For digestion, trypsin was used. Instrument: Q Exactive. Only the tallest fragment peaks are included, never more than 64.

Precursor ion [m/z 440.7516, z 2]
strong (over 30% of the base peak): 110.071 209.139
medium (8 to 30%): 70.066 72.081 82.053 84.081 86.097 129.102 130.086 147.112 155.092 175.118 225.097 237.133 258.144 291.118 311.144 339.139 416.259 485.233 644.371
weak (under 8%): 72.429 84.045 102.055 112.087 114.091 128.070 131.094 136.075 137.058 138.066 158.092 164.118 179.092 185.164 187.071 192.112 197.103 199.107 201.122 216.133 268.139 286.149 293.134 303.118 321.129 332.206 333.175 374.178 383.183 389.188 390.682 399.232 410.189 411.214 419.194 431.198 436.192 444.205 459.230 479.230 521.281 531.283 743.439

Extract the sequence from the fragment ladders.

A neutral mass of 879.489 Da follows from the precursor at m/z 440.7516 with charge 2+.

Reading the y ions from the C-terminus, with water plus a proton (19.018) as the start:
y1 175.118: +156.100 = R
y3 416.259: +241.141 = a gap, perhaps L/I + Q
y4 531.283: +115.024 = D
y5 644.371: +113.088 = L/I
y6 743.439: +99.068 = V
Interval from the last y ion to the full peptide (MH+): 137.06 = H

The steps fix HVLD<241.141>R, where a mass stands for residues that they leave open. L = Leu or Ile.

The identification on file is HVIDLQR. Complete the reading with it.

241.141 Da is LQ, whose residues add up to 241.143.
Peptide mass: 879.493 Da (calculated).

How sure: 0.99
Explained peaks:
m/z 72.081: imm V
m/z 84.045: imm Q-NH3
m/z 86.097: imm L/I
m/z 110.071: imm H
m/z 112.087: imm R-NH3
m/z 158.092: y1-NH3
m/z 175.118: y1
m/z 209.139: a2
m/z 237.133: b2
m/z 286.149: y2-NH3
m/z 332.206: b3-H2O
m/z 399.232: y3-NH3
m/z 416.259: y3
m/z 531.283: y4
m/z 644.371: y5
m/z 743.439: y6